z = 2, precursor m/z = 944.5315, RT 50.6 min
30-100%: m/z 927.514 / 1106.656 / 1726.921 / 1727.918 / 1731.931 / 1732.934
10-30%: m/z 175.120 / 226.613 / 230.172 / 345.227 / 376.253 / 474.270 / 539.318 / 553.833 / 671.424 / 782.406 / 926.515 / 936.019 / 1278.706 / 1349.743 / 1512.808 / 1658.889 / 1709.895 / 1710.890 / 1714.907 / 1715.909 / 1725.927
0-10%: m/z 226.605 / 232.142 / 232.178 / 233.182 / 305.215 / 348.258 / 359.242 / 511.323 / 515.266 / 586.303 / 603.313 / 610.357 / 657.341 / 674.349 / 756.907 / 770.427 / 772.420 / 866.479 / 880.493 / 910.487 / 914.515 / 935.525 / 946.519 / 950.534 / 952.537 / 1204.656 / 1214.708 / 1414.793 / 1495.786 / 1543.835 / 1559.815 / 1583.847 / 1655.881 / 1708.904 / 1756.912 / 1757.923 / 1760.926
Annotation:
ion	m/z
y1	175.120
y2	232.142
cleaved tag	305.215
y3	345.227
a1	348.258
b1	376.253
y4	474.270
a2	511.323
b2	539.318
y7²⁺	553.833
y5	603.313
b3	610.357
y6	674.349
y11²⁺	756.907
b9²⁺	772.420
b5	782.406
p-H2O²⁺	935.525
p-NH3²⁺	936.019
y7	1106.656
y8-NH3	1204.656
b6	1214.708
y9	1278.706
y10	1349.743
b8	1414.793
y11-NH3	1495.786
y11	1512.808
b9	1543.835
Top hit: [+304.2071]-AYAGDK[+304.2071]AEEIGR
Match probability: 0.99
Chemical formula: C70[13C]14H136N18[15N]4O26 | Precursor mass error: +7.3 ppm | Bonds covered: 10 of 11 | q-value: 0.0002 | Organism: Mus musculus | Order not shown by the fragments: G4-D5

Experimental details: The sample originates from Mus musculus. Experimental condition: run type: fraction series; material: neocortex; fraction: basic pH fraction 64. Proteins were subjected to digestion with trypsin. Setup: Orbitrap Exploris 480, HCD.